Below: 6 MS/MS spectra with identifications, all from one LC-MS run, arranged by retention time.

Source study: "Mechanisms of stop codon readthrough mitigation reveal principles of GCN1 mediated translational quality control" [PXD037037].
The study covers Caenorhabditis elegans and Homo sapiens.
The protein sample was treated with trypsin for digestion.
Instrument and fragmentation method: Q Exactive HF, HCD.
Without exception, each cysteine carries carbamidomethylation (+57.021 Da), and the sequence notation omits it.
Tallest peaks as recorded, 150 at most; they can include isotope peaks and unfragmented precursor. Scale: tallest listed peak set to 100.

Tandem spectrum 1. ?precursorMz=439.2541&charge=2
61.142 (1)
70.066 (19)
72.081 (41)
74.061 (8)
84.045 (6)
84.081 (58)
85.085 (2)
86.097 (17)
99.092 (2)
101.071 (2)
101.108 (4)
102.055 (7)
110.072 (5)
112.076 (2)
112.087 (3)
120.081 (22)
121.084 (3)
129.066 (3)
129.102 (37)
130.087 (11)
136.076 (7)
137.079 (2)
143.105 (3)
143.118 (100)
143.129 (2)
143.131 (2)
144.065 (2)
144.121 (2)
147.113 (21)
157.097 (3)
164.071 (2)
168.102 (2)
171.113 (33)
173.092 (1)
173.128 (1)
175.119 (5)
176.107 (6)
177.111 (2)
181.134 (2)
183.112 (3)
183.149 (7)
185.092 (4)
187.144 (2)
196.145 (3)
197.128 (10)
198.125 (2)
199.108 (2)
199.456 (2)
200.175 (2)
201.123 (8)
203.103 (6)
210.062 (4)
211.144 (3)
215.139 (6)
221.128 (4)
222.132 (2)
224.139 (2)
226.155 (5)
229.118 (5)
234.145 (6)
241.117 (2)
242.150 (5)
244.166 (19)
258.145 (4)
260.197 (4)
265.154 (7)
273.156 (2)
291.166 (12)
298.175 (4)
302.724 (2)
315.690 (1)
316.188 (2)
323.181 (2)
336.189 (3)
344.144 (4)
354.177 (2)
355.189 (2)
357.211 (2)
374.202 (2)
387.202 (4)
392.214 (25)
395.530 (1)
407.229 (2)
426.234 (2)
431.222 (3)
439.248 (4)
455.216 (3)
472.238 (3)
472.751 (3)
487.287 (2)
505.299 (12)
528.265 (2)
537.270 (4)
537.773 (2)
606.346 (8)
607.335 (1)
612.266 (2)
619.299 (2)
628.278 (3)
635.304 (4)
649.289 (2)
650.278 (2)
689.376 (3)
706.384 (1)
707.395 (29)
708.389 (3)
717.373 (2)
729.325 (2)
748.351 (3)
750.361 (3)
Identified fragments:
y1 +K	147.113
y2 +S	234.145
y3 +G	291.166
y4 +T	392.214
y5 +I	505.299
y6 +T	606.346
y7 +T	707.395
b2 +AV	171.113
y1-18	129.102
y1-17	130.087
y3-18	273.156
y4-18	374.202
y5-18	487.287
a2	143.118
a3	244.166
int. VT-28	173.128
int. VT-18	183.112
int. TT-18	185.092
int. TI-28	187.144
int. TI-18	197.128
int. VT	201.123
int. TT	203.103
int. TI	215.139
int. TTI-18	298.175
int. TTI	316.188
Imm-V	72.081
Imm-T	74.061
Imm-K-17	84.081
Imm-L/I	86.097
Imm-K	101.108
Imm-K-17 isotope	85.085
Top hit: AVTTITGSK
Confidence: very strong
Monoisotopic mass: 876.4916 Da | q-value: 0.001 | From protein: Mitochondrial prohibitin complex protein 1 (phb-1, Q9BKU4)

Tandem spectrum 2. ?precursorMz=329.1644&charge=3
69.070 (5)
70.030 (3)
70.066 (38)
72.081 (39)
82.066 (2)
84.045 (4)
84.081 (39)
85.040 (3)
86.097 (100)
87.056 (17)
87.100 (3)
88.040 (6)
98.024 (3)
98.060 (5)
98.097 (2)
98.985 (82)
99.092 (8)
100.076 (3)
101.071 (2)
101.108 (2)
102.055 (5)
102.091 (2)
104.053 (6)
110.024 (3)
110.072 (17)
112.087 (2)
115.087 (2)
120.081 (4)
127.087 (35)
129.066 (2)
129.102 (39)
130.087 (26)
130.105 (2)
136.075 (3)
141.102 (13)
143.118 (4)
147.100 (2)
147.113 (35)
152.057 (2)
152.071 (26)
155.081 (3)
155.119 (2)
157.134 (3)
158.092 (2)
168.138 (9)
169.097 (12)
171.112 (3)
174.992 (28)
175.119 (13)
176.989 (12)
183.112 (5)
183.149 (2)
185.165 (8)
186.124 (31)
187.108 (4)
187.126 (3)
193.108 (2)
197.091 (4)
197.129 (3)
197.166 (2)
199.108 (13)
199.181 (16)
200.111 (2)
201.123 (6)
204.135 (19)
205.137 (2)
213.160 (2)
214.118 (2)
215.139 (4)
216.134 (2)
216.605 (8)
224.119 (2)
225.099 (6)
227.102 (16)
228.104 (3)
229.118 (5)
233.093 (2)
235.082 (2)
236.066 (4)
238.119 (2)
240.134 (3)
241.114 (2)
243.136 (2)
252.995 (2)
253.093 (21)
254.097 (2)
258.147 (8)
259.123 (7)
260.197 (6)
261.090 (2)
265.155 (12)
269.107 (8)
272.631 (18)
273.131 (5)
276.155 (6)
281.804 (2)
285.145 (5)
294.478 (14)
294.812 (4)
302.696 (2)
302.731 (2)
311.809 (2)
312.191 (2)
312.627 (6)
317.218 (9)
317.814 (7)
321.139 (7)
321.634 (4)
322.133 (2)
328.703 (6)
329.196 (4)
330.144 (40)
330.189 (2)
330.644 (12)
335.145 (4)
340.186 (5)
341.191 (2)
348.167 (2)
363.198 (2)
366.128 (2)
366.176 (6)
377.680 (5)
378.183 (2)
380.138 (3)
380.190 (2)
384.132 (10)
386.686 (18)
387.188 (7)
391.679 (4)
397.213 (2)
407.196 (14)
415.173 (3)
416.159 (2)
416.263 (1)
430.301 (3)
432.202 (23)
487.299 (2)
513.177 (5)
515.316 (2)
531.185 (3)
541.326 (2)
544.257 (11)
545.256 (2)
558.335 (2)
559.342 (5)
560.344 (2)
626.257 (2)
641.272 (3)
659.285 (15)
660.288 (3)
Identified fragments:
y1 +K	147.113
y2 +E	276.155
y3 +M	407.196
y4 +H	544.257
y4^2+	272.631
y5 +D	659.285
y6^2+ +I	386.686
b2 +NV	214.118
y1-18	129.102
y1-17	130.087
y2-18	258.147
y5-18	641.272
y5-18^2+	321.139
y5-17^2+	321.634
y6-18^2+	377.680
b2-17	197.091
a1	87.056
a2	186.124
int. IDH	366.176
int. DHM	384.132
int. DHME	513.177
Imm-V	72.081
Imm-E-18	84.045
Imm-K-17	84.081
Imm-L/I	86.097
Imm-D	88.040
Imm-K	101.108
Imm-E	102.055
Imm-M	104.053
Imm-H	110.072
Imm-L/I isotope	87.100
y1-18 isotope	130.105
a2 isotope	187.126
y4^2+ isotope	273.131
y5-17^2+ isotope	322.133
y6-18^2+ isotope	378.183
y6^2+ isotope	387.188
y4 isotope	545.256
y5 isotope	660.288
Top hit: NVIDHMEK
Confidence: very strong
Monoisotopic mass: 984.4699 Da | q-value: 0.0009 | From protein: Translationally-controlled tumor protein homolog (tct-1, Q93573)

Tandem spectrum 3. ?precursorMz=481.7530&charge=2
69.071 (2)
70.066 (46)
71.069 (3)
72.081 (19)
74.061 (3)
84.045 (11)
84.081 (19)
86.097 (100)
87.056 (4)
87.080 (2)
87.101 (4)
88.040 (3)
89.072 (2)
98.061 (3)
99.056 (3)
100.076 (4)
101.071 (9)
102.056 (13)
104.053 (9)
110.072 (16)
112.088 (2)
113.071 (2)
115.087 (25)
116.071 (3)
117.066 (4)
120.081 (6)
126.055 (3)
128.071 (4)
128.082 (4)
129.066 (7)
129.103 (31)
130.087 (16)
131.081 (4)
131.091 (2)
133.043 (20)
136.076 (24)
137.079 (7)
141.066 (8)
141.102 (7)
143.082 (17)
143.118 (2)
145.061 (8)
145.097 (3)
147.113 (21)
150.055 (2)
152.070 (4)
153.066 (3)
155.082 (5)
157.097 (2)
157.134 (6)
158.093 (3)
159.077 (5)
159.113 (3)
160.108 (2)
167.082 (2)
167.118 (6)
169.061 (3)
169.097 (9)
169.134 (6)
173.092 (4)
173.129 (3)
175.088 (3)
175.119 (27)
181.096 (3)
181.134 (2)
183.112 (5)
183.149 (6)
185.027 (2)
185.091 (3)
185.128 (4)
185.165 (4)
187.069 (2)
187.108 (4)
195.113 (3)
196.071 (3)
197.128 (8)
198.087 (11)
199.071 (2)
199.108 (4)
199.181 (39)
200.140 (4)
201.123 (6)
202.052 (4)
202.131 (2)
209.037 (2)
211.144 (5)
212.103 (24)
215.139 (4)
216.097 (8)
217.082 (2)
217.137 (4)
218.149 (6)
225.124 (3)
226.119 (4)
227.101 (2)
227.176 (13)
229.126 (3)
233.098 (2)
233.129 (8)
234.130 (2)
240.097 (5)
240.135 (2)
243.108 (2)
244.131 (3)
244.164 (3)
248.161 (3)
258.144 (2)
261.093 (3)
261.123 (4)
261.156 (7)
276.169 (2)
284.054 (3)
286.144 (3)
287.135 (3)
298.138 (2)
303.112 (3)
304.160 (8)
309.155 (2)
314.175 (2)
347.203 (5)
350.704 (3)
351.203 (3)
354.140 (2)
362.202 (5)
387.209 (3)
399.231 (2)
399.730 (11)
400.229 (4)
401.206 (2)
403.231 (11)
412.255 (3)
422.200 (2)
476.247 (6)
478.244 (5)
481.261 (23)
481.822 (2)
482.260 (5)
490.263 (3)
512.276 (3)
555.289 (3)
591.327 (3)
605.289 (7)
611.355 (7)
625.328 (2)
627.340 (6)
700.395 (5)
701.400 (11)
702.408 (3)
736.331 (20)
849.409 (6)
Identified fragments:
y1 +K	147.113
y2 +N	261.156
y3 +T	362.202
y4 +N	476.247
y5 +E	605.289
y6 +M	736.331
y7 +L	849.409
b2 +IL	227.176
y1-18	129.103
y1-17	130.087
y2-17	244.131
a2	199.181
Imm-T	74.061
Imm-E-18	84.045
Imm-K-17	84.081
Imm-L/I	86.097
Imm-N	87.056
Imm-E	102.056
Imm-M	104.053
Imm-L/I isotope	87.101
y1-17 isotope	131.091
Top hit: ILMENTNK
Confidence: very strong
Monoisotopic mass: 961.4903 Da | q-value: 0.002 | From protein: Glutathione S-transferase kappa 1 (gstk-1, Q09652)

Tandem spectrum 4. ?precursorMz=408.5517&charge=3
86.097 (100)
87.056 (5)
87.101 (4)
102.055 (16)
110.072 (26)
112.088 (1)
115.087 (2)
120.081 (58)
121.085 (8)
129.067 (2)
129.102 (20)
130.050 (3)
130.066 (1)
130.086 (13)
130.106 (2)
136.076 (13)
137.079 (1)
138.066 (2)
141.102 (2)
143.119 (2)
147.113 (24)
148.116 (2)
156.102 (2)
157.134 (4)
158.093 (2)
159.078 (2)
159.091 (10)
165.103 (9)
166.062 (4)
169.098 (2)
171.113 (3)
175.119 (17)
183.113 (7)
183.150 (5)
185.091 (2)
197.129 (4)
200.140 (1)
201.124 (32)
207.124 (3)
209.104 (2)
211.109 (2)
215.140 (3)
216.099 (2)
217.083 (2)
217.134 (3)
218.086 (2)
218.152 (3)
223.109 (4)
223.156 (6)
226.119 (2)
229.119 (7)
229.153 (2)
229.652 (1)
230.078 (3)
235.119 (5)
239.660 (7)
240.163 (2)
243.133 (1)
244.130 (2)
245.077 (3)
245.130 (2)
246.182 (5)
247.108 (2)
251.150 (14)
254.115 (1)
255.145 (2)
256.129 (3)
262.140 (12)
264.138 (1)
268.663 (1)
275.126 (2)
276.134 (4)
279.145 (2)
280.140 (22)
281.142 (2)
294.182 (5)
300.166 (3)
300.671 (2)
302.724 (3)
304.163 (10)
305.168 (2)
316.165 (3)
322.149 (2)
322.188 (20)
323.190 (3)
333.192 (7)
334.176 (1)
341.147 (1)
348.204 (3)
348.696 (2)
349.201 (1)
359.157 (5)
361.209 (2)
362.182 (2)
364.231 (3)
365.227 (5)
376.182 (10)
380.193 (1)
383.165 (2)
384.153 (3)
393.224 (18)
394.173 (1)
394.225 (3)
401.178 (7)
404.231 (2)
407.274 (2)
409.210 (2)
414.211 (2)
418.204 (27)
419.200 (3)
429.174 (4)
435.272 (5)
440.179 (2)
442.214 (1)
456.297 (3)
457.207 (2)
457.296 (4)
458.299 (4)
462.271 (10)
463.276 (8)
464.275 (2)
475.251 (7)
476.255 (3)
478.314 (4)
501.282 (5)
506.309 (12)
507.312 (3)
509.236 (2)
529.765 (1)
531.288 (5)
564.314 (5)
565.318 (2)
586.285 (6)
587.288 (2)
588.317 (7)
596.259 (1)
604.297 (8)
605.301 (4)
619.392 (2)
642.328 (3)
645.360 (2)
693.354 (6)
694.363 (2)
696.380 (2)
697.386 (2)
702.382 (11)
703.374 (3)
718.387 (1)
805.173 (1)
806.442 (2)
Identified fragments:
y1 +R	175.119
y2 +E	304.163
y3 +N	418.204
y4 +L	531.288
b3 +ALH	322.188
b4 +L	435.272
b5 +E	564.314
b6 +E	693.354
b7 +L	806.442
y1-17	158.093
y3-17	401.178
a2	157.134
a4	407.274
int. HLE-18	362.182
int. HLE	380.193
int. HLEE	509.236
Imm-L/I	86.097
Imm-N	87.056
Imm-E	102.055
Imm-H	110.072
Imm-R-17	112.088
Imm-L/I isotope	87.101
y2 isotope	305.168
b3 isotope	323.190
b5 isotope	565.318
b6 isotope	694.363
Top hit: ALHLEELNER
Confidence: very strong
Monoisotopic mass: 1222.6306 Da | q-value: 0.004 | From protein: Eukaryotic translation initiation factor 3 subunit A (egl-45, P34339)

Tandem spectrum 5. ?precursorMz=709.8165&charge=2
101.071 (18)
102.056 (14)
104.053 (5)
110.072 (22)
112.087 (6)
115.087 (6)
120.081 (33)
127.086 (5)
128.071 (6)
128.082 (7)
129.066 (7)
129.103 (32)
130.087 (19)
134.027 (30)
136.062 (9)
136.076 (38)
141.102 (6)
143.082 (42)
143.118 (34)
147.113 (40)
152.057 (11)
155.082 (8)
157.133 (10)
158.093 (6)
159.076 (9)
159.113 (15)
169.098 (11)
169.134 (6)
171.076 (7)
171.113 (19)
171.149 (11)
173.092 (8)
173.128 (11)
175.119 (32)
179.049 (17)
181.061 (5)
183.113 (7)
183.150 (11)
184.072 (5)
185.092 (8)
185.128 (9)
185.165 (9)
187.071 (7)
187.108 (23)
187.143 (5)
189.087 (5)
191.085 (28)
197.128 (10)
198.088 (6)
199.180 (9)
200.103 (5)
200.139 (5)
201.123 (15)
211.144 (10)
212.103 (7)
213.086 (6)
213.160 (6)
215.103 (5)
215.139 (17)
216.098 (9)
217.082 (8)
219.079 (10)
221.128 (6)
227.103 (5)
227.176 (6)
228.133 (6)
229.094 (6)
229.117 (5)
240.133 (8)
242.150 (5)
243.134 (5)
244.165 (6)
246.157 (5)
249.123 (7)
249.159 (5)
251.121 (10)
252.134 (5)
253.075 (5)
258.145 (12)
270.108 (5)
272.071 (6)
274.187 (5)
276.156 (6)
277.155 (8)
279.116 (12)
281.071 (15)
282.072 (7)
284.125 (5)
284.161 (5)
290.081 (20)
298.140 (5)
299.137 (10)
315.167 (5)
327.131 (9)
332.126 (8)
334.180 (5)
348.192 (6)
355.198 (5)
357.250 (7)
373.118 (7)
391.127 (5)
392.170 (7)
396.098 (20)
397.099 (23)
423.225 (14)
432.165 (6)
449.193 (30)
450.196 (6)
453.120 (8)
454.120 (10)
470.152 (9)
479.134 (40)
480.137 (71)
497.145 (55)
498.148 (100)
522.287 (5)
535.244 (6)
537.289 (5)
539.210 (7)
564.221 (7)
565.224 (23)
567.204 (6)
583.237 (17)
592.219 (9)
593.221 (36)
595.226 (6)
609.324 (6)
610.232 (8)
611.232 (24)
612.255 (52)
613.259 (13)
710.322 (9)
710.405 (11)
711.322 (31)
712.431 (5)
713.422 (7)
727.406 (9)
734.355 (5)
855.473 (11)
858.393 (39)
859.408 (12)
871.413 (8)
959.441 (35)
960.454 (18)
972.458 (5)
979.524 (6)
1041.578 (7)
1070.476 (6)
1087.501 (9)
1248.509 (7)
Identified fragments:
y1 +K	147.113
y2 +E	276.156
y3 +F	423.225
y4 +V	522.287
y5 +S	609.324
y7 +DF	871.413
y8 +T	972.458
b2 +SM	219.079
y1-18	129.103
y1-17	130.087
y2-18	258.145
y9-17^2+	535.244
a2	191.085
Imm-E	102.056
Imm-M	104.053
Imm-F	120.081
Top hit: SMNNTDFSVFEK
Confidence: strong
Monoisotopic mass: 1417.6184 Da | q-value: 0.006 | From protein: Protein BFR2 (aatf-1, Q9GUM5)

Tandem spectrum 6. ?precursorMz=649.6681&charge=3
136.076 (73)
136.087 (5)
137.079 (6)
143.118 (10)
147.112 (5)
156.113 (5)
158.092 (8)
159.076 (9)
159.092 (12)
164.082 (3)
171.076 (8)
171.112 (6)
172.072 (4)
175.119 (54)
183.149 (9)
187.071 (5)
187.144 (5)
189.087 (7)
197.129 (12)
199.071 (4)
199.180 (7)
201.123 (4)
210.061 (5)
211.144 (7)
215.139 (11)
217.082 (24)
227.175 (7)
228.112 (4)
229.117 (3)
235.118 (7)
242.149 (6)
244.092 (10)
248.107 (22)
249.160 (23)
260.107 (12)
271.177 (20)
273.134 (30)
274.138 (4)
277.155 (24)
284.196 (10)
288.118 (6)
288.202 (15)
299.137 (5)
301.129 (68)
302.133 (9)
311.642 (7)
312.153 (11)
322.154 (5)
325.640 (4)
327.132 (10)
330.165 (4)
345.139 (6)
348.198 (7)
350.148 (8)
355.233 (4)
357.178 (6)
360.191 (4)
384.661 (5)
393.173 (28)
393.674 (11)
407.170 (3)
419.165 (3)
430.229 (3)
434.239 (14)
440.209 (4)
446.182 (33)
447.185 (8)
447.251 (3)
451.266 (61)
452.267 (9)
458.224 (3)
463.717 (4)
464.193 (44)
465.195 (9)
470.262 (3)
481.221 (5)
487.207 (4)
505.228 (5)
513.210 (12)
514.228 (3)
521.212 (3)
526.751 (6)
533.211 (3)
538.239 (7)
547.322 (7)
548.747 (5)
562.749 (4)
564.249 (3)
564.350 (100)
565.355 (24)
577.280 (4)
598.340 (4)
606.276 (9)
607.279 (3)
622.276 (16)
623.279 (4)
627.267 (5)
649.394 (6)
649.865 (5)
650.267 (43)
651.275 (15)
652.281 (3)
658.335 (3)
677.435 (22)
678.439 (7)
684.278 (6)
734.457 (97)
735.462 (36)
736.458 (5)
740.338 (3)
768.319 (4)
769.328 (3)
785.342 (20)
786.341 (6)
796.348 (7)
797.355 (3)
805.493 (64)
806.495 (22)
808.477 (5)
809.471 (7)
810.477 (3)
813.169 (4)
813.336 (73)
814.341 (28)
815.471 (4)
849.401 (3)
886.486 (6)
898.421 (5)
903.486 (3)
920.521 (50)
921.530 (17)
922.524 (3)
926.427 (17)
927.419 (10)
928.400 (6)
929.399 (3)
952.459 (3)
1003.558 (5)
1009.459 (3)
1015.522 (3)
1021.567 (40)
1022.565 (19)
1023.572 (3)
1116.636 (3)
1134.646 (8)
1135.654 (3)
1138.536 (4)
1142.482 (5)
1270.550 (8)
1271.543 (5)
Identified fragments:
y1 +R	175.119
y2 +L	288.202
y3 +Y	451.266
y4 +L	564.350
y5 +I	677.435
y6 +G	734.457
y7 +A	805.493
y8 +D	920.521
y9 +T	1021.567
y10 +L	1134.646
b2 +HY	301.129
b3 +Y	464.193
b4^2+ +W	325.640
b5 +Y	813.336
b5^2+	407.170
b6 +L	926.427
b6^2+	463.717
b10	1270.550
y1-17	158.092
y2-17	271.177
y3-17	434.239
y4-17	547.322
y8-17	903.486
y9-18	1003.558
y10-18	1116.636
b3-18	446.182
b7-18	1009.459
b7-18^2+	505.228
b8-18^2+	562.749
a2	273.134
a5	785.342
a6	898.421
int. GI-28	143.118
int. DA-28	159.076
int. GI	171.112
int. DA	187.071
int. LT-28	187.144
int. TD-28	189.087
int. LT-18	197.129
int. TD-18	199.071
int. IL-28	199.180
int. LT	215.139
int. TD	217.082
int. IL	227.175
int. AGI	242.149
int. DAG	244.092
int. YL-28	249.160
int. YL	277.155
int. GIL	284.196
int. TDA	288.118
int. YY-28	299.137
int. YW-28	322.154
int. YY	327.132
int. LTD	330.165
int. TDAG	345.139
int. YW	350.148
int. AGIL	355.233
int. DAGI	357.178
int. YYW	513.210
Imm-Y	136.076
Imm-W	159.092
Imm-Y isotope	137.079
a2 isotope	274.138
b2 isotope	302.133
b3-18 isotope	447.185
y3 isotope	452.267
b3 isotope	465.195
y4 isotope	565.355
y5 isotope	678.439
y6 isotope	735.462
a5 isotope	786.341
y7 isotope	806.495
b5 isotope	814.341
y8 isotope	921.530
y9 isotope	1022.565
y9 2nd isotope	1023.572
y10 isotope	1135.654
b10 isotope	1271.543
Top hit: HYYWYLTDAGILYLR
Confidence: very strong
Monoisotopic mass: 1945.9727 Da | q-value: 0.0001 | From protein: Plectin/eS10 N-terminal domain-containing protein (rps-10, O01869)